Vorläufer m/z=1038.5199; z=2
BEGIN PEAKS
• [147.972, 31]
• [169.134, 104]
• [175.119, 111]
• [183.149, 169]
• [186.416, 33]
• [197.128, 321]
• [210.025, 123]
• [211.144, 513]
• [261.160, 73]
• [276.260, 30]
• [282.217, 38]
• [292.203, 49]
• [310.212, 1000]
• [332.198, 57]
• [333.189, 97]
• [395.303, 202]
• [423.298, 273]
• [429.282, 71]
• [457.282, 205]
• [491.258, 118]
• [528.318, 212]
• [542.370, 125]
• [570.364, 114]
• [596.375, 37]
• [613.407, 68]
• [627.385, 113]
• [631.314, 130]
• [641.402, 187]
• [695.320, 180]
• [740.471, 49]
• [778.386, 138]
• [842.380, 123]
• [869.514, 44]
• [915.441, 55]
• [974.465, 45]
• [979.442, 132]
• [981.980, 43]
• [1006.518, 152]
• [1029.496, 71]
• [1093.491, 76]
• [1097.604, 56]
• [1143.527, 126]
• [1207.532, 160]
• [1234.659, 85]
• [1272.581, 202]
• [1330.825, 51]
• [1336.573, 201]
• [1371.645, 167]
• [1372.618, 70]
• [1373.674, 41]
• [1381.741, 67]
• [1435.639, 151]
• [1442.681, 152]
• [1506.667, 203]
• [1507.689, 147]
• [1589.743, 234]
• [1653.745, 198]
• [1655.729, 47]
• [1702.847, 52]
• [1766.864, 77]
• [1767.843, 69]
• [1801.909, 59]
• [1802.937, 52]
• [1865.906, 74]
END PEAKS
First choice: LPVIFAVENNHFGM(+15.99)GTSAR (prob. 0.99)
Mods: oxidation on M14
Elemental formula: C92H142N26O27S
Theoretical neutral mass: 2075.0258 Da
Precursor mass error: -0.3 ppm
Bond coverage: 15 of 18
Source protein: pyruvate dehydrogenase (acetyl-transferring) (LtaPh_1813400, A0A640KF87)
Location: 207-225
Taxon: Leishmania tarentolae
Stretches of unproven order: G13-M14, G15-T16, S17-A18
Annotated peaks: 310.212 b3, 211.144 b2, 197.128 int. PV, 423.298 b4, 1589.743 y15-CH4SO, 528.318 int. PVIFA, 457.282 int. PVIF, 1506.667 y14, 395.303 a4, 1272.581 y12-CH4SO, 1336.573 y12, 1653.745 y15, 641.402 b6, 695.320 y7, 183.149 a2, 1371.645 y13-CH4SO, 1207.532 y11, 1006.518 parent-CH4SO 2+, 1442.681 y14-CH4SO, 1435.639 y13, 778.386 y8-CH4SO, 979.442 y9, 631.314 y7-CH4SO, 1143.527 y11-CH4SO, 542.370 a5, 842.380 y8, 491.258 y5, 570.364 b5, 627.385 int. PVIFAV, 175.119 y1, 169.134 int. PV-CO, 333.189 y3, 1234.659 b11, 1093.491 y10, 1865.906 y17, 261.160 int. IF, 613.407 a6, 1381.741 b12, 1801.909 y17-CH4SO, 332.198 int. IFA, 1097.604 b10, 915.441 y9-CH4SO, 292.203 b3-H2O, 740.471 b7, 869.514 b8, 981.980 y18 2+, 282.217 a3

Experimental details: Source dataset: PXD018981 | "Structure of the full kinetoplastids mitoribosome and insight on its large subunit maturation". The study covers Leishmania tarentolae and Trypanosoma cruzi cruzi. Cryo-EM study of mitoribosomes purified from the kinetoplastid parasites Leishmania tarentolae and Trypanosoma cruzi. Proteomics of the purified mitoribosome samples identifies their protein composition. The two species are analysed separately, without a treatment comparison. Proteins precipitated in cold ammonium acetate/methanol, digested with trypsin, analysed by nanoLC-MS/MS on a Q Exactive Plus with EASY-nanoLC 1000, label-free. Protease used: trypsin.